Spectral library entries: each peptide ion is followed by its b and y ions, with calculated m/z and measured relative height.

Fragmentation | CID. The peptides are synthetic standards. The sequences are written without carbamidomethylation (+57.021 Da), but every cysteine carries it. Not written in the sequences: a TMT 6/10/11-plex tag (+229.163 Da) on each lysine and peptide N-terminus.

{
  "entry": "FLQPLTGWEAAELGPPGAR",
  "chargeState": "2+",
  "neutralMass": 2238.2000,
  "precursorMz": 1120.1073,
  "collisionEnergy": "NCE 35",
  "peaks": {"377.24": [22, "b1"], "490.32": [23, "b2"], "497.28": [7, "y5"], "554.30": [11, "y6"], "618.38": [69, "b3"], "667.39": [23, "y7"], "715.43": [3, "b4"], "796.43": [5, "y8"], "811.42": [1, "y16 2+"], "828.52": [13, "b5"], "867.47": [5, "y9"], "929.57": [12, "b6"], "938.51": [22, "y10"], "986.59": [6, "b7"], "1067.55": [11, "y11"], "1172.67": [5, "b8"], "1253.63": [11, "y12"], "1301.71": [11, "b9"], "1310.65": [29, "y13"], "1372.75": [6, "b10"], "1411.70": [22, "y14"], "1443.78": [5, "b11"], "1524.78": [5, "y15"], "1572.83": [13, "b12"], "1621.83": [100, "y16"], "1685.91": [7, "b13"], "1742.93": [6, "b14"], "1749.89": [9, "y17"], "1862.98": [10, "y18"]}
}

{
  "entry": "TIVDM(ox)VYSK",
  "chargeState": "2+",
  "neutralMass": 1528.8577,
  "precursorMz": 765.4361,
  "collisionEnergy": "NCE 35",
  "peaks": {"444.30": [12, "b2"], "463.31": [12, "y2"], "543.37": [25, "b3"], "626.37": [25, "y3"], "658.40": [100, "b4"], "872.47": [38, "y5"]}
}

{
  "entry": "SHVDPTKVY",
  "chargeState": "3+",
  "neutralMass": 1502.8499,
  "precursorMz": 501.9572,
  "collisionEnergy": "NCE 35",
  "peaks": {"227.63": [3, "b2 2+"], "277.17": [3, "b3 2+"], "281.15": [2, "y2"], "334.68": [100, "b4 2+"], "383.21": [1, "b5 2+"], "418.76": [54, "y5 2+"], "433.73": [3, "b6 2+"], "454.26": [15, "b2"], "476.27": [3, "y6 2+"], "525.81": [1, "y7 2+"], "553.33": [7, "b3"], "612.36": [6, "b7 2+"], "638.41": [5, "y3"], "661.90": [1, "b8 2+"], "668.36": [31, "b4"], "739.46": [2, "y4"], "836.51": [22, "y5"], "951.53": [2, "y6"]}
}

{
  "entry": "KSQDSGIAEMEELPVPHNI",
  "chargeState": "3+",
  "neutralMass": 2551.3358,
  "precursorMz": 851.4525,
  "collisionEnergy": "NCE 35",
  "peaks": {"383.20": [2, "y3"], "459.28": [9, "b4 2+"], "459.76": [3, "y8 2+"], "480.26": [23, "y4"], "502.79": [2, "b5 2+"], "531.30": [4, "b6 2+"], "587.43": [9, "b1"], "623.36": [5, "b8 2+"], "674.46": [2, "b2"], "676.38": [11, "y6"], "687.89": [24, "b9 2+"], "753.41": [13, "b10 2+"], "774.89": [2, "y14 2+"], "789.46": [6, "y7"], "802.52": [2, "b3"], "818.41": [25, "y15 2+"], "882.45": [84, "b12 2+"], "917.55": [7, "b4"], "918.50": [3, "y8"], "938.99": [100, "b13 2+"], "939.95": [18, "y17 2+"], "987.52": [22, "b14 2+"], "1004.58": [1, "b5"], "1037.05": [80, "b15 2+"], "1047.55": [2, "y9"], "1174.68": [3, "b7"], "1178.59": [2, "y10"], "1245.72": [1, "b8"], "1307.63": [1, "y11"], "1374.76": [2, "b9"], "1378.67": [2, "y12"], "1635.80": [2, "y15"]}
}

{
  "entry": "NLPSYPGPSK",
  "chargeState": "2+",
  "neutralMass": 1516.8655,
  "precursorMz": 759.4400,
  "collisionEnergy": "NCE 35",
  "peaks": {"344.21": [40, "b1"], "357.72": [1, "y5 2+"], "376.28": [6, "y1"], "439.25": [1, "y6 2+"], "457.30": [44, "b2"], "463.31": [1, "y2"], "554.35": [2, "b3"], "560.36": [12, "y3"], "587.84": [2, "y9 2+"], "617.38": [9, "y4"], "641.38": [12, "b4"], "714.43": [100, "y5"], "804.45": [33, "b5"], "877.50": [10, "y6"], "958.52": [4, "b7"], "964.53": [5, "y7"], "1061.58": [76, "y8"], "1142.60": [2, "b9"], "1174.67": [7, "y9"]}
}

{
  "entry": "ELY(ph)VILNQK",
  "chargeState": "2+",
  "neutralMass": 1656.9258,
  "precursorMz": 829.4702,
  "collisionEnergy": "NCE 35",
  "peaks": {"359.21": [56, "b1"], "376.28": [65, "y1"], "472.30": [32, "b2"], "504.33": [43, "y2"], "618.38": [100, "y3"], "650.37": [1, "y8 2+"], "715.33": [53, "b3"], "731.46": [96, "y4"], "814.39": [74, "b4"], "844.55": [60, "y5"], "927.48": [92, "b5"], "943.61": [43, "y6"], "1040.56": [77, "b6"], "1154.61": [41, "b7"], "1186.64": [33, "y7"], "1282.66": [42, "b8"], "1299.73": [67, "y8"]}
}

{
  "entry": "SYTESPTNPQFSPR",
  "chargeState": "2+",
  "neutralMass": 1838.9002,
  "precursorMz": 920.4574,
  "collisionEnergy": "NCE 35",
  "peaks": {"272.17": [2, "y2"], "317.20": [13, "b1"], "359.20": [9, "y3"], "480.27": [25, "b2"], "506.27": [9, "y4"], "581.31": [23, "b3"], "634.33": [4, "y5"], "710.36": [84, "b4"], "731.38": [70, "y6"], "797.39": [67, "b5"], "845.43": [15, "y7"], "894.44": [4, "b6"], "946.47": [6, "y8"], "995.49": [11, "b7"], "1043.53": [90, "y9"], "1109.53": [69, "b8"], "1130.56": [100, "y10"], "1206.58": [1, "b9"], "1259.60": [27, "y11"], "1334.64": [10, "b10"], "1360.65": [34, "y12"], "1481.71": [9, "b11"], "1523.71": [21, "y13"], "1568.74": [7, "b12"], "1665.80": [5, "b13"]}
}

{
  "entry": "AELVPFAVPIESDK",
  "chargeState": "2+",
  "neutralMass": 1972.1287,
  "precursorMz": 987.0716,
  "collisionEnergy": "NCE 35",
  "peaks": {"301.21": [4, "b1"], "376.28": [13, "y1"], "430.25": [32, "b2"], "491.30": [1, "y2"], "543.33": [52, "b3"], "544.31": [9, "y8 2+"], "578.33": [7, "y3"], "642.40": [72, "b4"], "707.38": [4, "y4"], "739.46": [1, "b5"], "886.52": [5, "b6"], "917.51": [57, "y6"], "957.56": [12, "b7"], "1016.58": [11, "y7"], "1056.63": [21, "b8"], "1087.62": [6, "y8"], "1234.69": [3, "y9"], "1331.74": [100, "y10"], "1395.81": [2, "b11"], "1430.81": [7, "y11"], "1543.89": [3, "y12"], "1597.87": [6, "b13"], "1672.94": [1, "y13"]}
}